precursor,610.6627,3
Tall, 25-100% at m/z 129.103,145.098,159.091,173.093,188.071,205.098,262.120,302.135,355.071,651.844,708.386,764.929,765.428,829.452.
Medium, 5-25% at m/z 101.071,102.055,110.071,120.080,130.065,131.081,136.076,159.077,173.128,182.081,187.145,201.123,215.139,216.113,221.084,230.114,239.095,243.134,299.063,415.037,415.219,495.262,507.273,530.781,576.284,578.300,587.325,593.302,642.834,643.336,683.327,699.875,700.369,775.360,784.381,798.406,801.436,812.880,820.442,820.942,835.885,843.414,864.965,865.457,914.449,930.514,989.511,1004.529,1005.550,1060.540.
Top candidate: TAEILELAGNASRDNKK
Certainty: very strong, 99%
Chemical formula: C76H132N24O28
Mass error: +1.1 ppm
Share of listed intensity explained: 43%
Bonds covered: 8 of 16
Species: Homo sapiens
Fragment assignments: E immonium at 102.055; y1-H2O at 129.103; a2 at 145.098; b2 at 173.093; b3 at 302.135; b4 at 415.219; y9^2 at 495.262; y10^2 at 530.781; y11^2 at 587.325; y12-H2O^2 at 642.834; y12-NH3^2 at 643.336; y12^2 at 651.844; y13-NH3^2 at 699.875; y13^2 at 708.386; y14^2 at 764.929; y14^2 13C at 765.428; y15-H2O^2 at 820.442; y15-NH3^2 at 820.942; y15^2 at 829.452; y16^2 at 864.965; y9 at 989.511; y10 at 1060.540

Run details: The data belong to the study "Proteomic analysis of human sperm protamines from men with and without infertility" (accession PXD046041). The sample was sourced from Homo sapiens. Recorded for this sample: material: sperm; extract: acid-extracted protamines, gel bands of protamine 1 and 2. Protease for the digest: chymotrypsin. Instrument of acquisition: Orbitrap Fusion Lumos.